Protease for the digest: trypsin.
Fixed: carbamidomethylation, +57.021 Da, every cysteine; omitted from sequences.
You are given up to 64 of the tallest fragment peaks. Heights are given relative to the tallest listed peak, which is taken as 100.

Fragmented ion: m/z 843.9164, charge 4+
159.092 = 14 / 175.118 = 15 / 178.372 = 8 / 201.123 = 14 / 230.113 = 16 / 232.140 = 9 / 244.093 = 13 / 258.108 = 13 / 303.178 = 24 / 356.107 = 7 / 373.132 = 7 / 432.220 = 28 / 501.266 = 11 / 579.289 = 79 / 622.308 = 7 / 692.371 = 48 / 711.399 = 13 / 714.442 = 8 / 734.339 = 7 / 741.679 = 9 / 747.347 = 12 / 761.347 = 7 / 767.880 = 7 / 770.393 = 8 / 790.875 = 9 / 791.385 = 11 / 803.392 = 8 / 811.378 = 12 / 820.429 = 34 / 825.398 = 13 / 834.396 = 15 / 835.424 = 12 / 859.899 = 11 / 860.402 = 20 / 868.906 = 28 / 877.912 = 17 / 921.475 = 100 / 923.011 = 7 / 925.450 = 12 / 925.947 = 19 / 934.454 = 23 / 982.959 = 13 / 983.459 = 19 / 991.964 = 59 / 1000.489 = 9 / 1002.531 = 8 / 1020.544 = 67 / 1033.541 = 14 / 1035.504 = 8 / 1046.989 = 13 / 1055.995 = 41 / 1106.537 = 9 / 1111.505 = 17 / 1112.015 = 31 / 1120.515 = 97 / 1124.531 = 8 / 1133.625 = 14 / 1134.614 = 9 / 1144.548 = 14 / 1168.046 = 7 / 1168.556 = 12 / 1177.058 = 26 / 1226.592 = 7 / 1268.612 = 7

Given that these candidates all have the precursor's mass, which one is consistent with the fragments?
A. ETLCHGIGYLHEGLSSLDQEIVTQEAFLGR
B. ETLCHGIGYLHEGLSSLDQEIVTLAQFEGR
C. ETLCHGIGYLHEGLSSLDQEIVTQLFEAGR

C, peptide ETLCHGIGYLHEGLSSLDQEIVTQLFEAGR.

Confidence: firm
Peak annotations: y1 +R = 175.12; y2 +G = 232.14; y3 +A = 303.18; y4 +E = 432.22; y5 +F = 579.29; y6 +L = 692.37; y7 +Q = 820.43; y8 +T = 921.48; y9 +V = 1020.54; y10 +I = 1133.63; b7 = 811.38; b10 +GYL = 1144.55; b13(2+) +HEG = 734.34; b14(2+) +L = 790.88; b15(2+) +S = 834.40; b16(2+) +S = 877.91; b17(2+) +L = 934.45; b18(2+) +D = 991.96; b19(2+) +Q = 1056.00; b20(2+) +E = 1120.52; b20(3+) = 747.35; b21(2+) +I = 1177.06; b22(2+) +V = 1226.59; y9-H2O = 1002.53; y20-NH3(2+) = 1106.54; b15-H2O(2+) = 825.40; b16-H2O(2+) = 868.91; b17-H2O(2+) = 925.45; b18-H2O(2+) = 982.96; b19-H2O(2+) = 1046.99; b20-H2O(2+) = 1111.51; b20-NH3(2+) = 1112.02; b21-H2O(2+) = 1168.05; b21-NH3(2+) = 1168.56; b23-NH3(2+) = 1268.61; int(LS) = 201.12; int(TQ) = 230.11; int(DQ) = 244.09; int(QE) = 258.11; int(DQE) = 373.13; b17-H2O(2+) isotope = 925.95; b18-H2O(2+) isotope = 983.46